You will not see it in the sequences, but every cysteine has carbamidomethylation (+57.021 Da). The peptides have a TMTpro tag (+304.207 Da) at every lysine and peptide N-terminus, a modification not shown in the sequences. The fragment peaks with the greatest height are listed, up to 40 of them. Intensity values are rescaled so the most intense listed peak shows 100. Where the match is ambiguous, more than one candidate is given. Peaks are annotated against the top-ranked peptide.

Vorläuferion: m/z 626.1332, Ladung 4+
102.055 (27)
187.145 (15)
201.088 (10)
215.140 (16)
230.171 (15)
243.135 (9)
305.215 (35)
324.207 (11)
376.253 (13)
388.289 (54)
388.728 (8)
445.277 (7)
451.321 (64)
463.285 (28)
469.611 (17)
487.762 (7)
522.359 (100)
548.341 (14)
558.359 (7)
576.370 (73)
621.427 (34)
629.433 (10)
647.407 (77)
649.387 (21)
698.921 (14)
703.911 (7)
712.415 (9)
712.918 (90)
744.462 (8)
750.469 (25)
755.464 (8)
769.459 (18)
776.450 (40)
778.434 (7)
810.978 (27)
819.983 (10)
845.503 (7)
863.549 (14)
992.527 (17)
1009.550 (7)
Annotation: 451.321 y1 +K | 522.359 y2 +A | 621.427 y3 +V | 750.469 y4 +E | 863.549 y5 +L | 376.253 b1 +A | 463.285 b2 +S | 576.370 b3 +L | 647.407 b4 +A | 776.450 b5 +E | 992.527 b7 +TD | 712.918 b8^2 +K | 769.459 b9^2 +I | 819.983 b10^2 +T | 445.277 b2-H2O | 558.359 b3-H2O | 703.911 b8-H2O^2 | 810.978 b10-H2O^2 | 187.145 internal IT-CO | 201.088 internal AE | 215.140 internal IT | 243.135 internal LE | 548.341 internal DK | 649.387 internal TDK | 778.434 internal ETDK | 102.055 imm(E) | 305.215 intact tag
ID: ASLAETDKITLEVAK
Conf.: 0.99
Mods: only the fixed ones
Formula: C93[13C]21H196N20[15N]6O34
Error: +4.1 ppm
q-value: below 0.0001
From protein: V-type proton ATPase catalytic subunit A (Atp6v1a, P50516)
Location: 499-513
Species: Mus musculus
Precursor neutral mass: 2500.504 Da
Order not shown by the fragments: T6-D7

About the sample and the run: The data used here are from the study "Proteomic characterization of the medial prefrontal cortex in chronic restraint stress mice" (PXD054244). Organism(s): Mus musculus. Sample details: material: medial prefrontal cortex. Digestion protease: trypsin. Data acquired on Orbitrap Fusion Lumos.